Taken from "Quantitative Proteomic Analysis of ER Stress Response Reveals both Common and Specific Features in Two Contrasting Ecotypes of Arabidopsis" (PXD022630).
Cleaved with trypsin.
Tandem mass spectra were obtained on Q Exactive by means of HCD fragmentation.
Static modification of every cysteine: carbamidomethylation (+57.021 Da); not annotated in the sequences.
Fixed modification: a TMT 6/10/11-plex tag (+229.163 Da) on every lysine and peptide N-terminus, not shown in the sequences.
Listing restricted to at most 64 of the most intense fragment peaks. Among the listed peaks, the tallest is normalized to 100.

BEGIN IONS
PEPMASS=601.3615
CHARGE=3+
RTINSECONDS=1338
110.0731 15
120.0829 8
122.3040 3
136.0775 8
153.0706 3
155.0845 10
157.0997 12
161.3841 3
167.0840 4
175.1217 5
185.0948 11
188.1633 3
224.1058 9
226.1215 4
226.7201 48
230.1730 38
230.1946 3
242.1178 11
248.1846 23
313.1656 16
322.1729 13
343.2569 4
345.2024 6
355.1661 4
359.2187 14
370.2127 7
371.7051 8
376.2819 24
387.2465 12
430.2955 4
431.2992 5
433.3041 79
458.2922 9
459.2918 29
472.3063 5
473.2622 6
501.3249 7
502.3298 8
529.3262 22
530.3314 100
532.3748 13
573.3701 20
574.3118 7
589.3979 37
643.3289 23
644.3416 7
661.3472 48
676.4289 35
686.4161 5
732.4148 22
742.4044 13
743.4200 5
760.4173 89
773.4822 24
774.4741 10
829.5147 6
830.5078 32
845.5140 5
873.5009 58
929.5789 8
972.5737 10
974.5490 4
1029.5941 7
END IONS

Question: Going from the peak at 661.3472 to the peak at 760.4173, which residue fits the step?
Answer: The gap comes to 99.0701. The residue that fits is valine (V), residue mass 99.0684.

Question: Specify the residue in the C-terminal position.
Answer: K = lysine.

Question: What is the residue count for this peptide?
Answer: Number of residues: 14.

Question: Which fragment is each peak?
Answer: 155.0845 is int(GP) | 157.0997 is int(VG) | 167.0840 is int(PS-H2O) | 185.0948 is int(PS) | 224.1058 is int(GPS-H2O) | 230.1730 is tag ion | 242.1178 is int(GPS) | 345.2024 is b1 | 376.2819 is y1 | 387.2465 is y6^2 | 433.3041 is y2 | 473.2622 is b2 | 532.3748 is y3 | 574.3118 is b3 | 589.3979 is y4 | 643.3289 is b4-H2O | 644.3416 is b4-H2O M+1 | 661.3472 is b4 | 676.4289 is y5 | 732.4148 is a5 | 742.4044 is b5-H2O | 743.4200 is b5-H2O M+1 | 760.4173 is b5 | 773.4822 is y6 | 774.4741 is y6 M+1 | 830.5078 is y7 | 845.5140 is a6 | 873.5009 is b6 | 929.5789 is y8 | 972.5737 is b7 | 1029.5941 is b8

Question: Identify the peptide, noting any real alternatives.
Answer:
1. DQTSVIVGPSGVGK, probability 99%

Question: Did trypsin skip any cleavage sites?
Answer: No.

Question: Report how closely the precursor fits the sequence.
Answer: A theoretical m/z of 601.3523 puts the error at +15.3 ppm.